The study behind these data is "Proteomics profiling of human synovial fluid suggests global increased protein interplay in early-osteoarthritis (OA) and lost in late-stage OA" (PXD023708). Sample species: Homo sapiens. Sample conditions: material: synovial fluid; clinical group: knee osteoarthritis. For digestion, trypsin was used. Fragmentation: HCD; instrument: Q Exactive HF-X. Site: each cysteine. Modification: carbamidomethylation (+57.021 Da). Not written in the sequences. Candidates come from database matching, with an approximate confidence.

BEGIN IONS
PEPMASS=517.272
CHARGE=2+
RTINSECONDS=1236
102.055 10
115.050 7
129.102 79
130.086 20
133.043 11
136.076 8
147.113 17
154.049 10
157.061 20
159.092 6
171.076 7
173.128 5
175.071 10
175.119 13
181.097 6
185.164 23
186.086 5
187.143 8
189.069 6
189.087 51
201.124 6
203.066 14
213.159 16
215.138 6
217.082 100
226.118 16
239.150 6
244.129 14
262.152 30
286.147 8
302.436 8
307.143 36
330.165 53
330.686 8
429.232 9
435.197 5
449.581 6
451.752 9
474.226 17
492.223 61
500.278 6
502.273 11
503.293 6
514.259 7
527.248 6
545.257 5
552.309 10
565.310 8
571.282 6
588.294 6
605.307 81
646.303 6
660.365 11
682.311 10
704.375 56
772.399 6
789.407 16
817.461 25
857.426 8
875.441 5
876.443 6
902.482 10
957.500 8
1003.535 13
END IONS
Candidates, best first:
1) SEIVIGQCK - 99%
Calculated monoisotopic mass: 1032.5274 Da; Explained intensity: 61%; Bonds covered: 7 of 8; Protein's organism: Homo sapiens; Measured neutral mass: 1032.529 Da; Specificity: one end was not made by the enzyme; Residues whose order the peaks leave open: S1-E2
Annotation: y1 147.11 | y2 307.14 | y3 435.20 | y4 492.22 | y5 605.31 | y6 704.38 | y7 817.46 | b2 217.08 | b3 330.17 | b4 429.23 | y1-H2O 129.10 | y1-NH3 130.09 | a2 189.09 | internal IV-CO 185.16 | internal GQ 186.09 | internal IV 213.16 | imm. E 102.06 | imm. C(cam) 133.04